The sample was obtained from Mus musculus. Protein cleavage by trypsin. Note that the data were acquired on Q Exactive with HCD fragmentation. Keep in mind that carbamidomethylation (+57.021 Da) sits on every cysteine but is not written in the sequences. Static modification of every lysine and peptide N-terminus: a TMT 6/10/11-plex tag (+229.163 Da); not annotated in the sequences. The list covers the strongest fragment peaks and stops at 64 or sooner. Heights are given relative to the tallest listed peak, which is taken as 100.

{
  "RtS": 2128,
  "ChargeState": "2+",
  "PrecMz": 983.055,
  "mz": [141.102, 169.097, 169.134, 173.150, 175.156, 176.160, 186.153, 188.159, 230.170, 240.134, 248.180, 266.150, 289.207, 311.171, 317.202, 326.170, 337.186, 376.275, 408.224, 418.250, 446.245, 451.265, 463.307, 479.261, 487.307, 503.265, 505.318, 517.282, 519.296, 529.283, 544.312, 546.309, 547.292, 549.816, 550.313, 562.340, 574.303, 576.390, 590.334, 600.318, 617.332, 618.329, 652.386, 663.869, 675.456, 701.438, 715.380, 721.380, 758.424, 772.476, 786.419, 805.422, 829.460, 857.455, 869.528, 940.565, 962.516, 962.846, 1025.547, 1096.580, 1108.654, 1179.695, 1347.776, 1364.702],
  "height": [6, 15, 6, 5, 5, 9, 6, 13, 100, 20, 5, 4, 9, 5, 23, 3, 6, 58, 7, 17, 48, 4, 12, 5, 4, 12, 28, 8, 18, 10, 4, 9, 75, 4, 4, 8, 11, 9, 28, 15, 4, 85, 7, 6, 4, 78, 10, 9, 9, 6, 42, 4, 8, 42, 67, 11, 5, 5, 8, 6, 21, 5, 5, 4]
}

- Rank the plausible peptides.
  SETAPAAPAAPAPVEK, probability 99%

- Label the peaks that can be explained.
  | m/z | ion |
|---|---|
| 141.10 | int AP-CO |
| 169.10 | int AP |
| 230.17 | whole tag |
| 240.13 | int APA |
| 266.15 | int PAP |
| 289.21 | a1 |
| 311.17 | int APAA |
| 317.20 | b1 |
| 326.17 | int PVE |
| 337.19 | int PAAP |
| 376.28 | y1 |
| 408.22 | int PAAPA |
| 418.25 | a2 |
| 446.25 | b2 |
| 479.26 | int PAAPAA |
| 487.31 | y2-H2O |
| 505.32 | y2 |
| 519.30 | a3 |
| 529.28 | b3-H2O |
| 547.29 | b3 |
| 590.33 | a4 |
| 600.32 | b4-H2O |
| 618.33 | b4 |
| 701.44 | y4 |
| 715.38 | b5 |
| 758.42 | a6 |
| 772.48 | y5 |
| 786.42 | b6 |
| 829.46 | a7 |
| 857.46 | b7 |
| 869.53 | y6 |
| 940.57 | y7 |
| 1025.55 | b9 |
| 1096.58 | b10 |
| 1108.65 | y9 |
| 1179.70 | y10 |
| 1347.78 | y12 |

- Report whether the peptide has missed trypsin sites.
  Missed cleavages: none.